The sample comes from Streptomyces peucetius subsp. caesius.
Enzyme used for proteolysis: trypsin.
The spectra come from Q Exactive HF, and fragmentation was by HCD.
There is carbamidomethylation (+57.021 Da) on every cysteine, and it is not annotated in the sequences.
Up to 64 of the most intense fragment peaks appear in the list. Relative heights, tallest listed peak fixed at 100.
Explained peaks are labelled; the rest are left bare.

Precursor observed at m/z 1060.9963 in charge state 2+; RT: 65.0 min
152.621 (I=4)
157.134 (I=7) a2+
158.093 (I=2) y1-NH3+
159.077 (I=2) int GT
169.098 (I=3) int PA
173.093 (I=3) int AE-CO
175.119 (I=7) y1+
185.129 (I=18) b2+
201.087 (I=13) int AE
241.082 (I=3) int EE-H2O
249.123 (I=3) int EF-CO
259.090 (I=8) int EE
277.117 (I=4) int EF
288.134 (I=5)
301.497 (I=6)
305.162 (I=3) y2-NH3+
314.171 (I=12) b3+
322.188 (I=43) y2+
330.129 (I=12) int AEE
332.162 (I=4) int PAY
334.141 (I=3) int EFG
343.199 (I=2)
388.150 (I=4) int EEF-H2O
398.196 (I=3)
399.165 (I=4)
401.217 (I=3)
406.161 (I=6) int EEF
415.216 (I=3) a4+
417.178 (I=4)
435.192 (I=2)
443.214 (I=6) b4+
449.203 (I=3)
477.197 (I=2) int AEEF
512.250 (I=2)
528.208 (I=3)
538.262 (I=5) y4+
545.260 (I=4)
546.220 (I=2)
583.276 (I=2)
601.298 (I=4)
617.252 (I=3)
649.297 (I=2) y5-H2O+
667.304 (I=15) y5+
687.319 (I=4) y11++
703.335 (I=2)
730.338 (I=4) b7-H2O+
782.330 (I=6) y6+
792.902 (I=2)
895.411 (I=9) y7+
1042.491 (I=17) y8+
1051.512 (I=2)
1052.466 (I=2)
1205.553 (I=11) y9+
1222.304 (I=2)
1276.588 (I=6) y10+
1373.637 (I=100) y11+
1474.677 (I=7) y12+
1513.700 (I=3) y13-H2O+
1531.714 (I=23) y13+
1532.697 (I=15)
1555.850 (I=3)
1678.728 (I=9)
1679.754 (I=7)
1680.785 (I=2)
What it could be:
1) LAEEFGTPAYFLDETDFR (prob. 99%)
Formula: C98H137N21O32 | Theoretical neutral mass: 2119.9739 Da | Error: +2.0 ppm | Explained intensity: 79% | Bonds covered: 15 of 17 | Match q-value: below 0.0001